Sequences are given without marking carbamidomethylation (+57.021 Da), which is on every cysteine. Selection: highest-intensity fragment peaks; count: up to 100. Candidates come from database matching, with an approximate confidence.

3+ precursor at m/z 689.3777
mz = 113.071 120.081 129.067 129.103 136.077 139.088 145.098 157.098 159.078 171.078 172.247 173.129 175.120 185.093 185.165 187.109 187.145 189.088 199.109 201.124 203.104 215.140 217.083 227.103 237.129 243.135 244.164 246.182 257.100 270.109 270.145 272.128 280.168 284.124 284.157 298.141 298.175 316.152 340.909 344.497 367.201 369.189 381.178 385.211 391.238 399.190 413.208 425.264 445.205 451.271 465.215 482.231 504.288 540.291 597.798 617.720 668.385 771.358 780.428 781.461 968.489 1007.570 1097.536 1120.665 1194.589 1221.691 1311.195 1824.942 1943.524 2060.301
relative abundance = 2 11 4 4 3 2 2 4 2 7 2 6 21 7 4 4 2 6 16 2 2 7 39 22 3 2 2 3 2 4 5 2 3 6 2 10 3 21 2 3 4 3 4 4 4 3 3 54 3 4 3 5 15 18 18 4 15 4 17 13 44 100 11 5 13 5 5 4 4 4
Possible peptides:
1. TDVLDSLTTIPELKDHLR | firm, 99%
Elemental formula: C90H152N24O31; Theoretical neutral mass: 2065.1055 Da; Error: +2.8 ppm; Matched intensity: 59%; Species: Homo sapiens
Marked peaks:
int(SL-CO): 173.129
y1: 175.120
int(TT-H2O): 185.093
int(LT-CO): 187.145
a2: 189.088
int(PE-CO): 199.109
int(SL): 201.124
int(TT): 203.104
int(LT): 215.140
b2: 217.083
int(PE): 227.103
int(EL): 243.135
b3-H2O: 298.141
b3: 316.152
y6++: 391.238
y3: 425.264
y8++: 504.288
y4: 540.291
y5: 668.385
y8: 1007.570
y9: 1120.665
y10: 1221.691

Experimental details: The sample was sourced from Homo sapiens. Fragmentation mode: HCD.